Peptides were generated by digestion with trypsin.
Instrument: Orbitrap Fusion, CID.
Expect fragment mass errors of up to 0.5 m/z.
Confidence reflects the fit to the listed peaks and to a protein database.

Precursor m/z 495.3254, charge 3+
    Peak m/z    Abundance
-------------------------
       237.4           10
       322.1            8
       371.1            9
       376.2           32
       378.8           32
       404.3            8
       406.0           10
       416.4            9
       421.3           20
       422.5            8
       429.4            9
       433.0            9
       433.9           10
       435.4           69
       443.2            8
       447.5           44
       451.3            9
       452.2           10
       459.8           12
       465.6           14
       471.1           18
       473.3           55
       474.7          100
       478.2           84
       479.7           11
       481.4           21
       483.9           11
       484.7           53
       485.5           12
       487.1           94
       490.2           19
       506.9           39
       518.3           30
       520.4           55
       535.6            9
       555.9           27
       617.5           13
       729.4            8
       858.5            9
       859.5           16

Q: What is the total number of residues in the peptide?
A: Peptide length = 9 residues.

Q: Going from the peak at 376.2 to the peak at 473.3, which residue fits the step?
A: Observed difference: 97.1. Matching residue: proline (P). Residue mass: 97.1.

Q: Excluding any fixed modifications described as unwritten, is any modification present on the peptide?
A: Yes. Reportable: a TMT 6/10/11-plex tag on the N-terminus, acetylation on K7 and a TMT 6/10/11-plex tag on K9.

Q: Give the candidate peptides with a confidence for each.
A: [TMT6plex]-GLSLQIK[Acetyl]PK[TMT6plex] (99%)

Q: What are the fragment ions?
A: 376.2 = y1 +K[TMT6plex], 473.3 = y2 +P, 237.4 = y2^2, 322.1 = y3^2 +K[Acetyl], 378.8 = y4^2 +I, 443.2 = y5^2 +Q, 487.1 = b3 +[TMT6plex]-GLS, 421.3 = b6^2 +LQI

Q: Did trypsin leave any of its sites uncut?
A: Count: 0.

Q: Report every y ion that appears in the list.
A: y1, y2, y3, y4 and y5.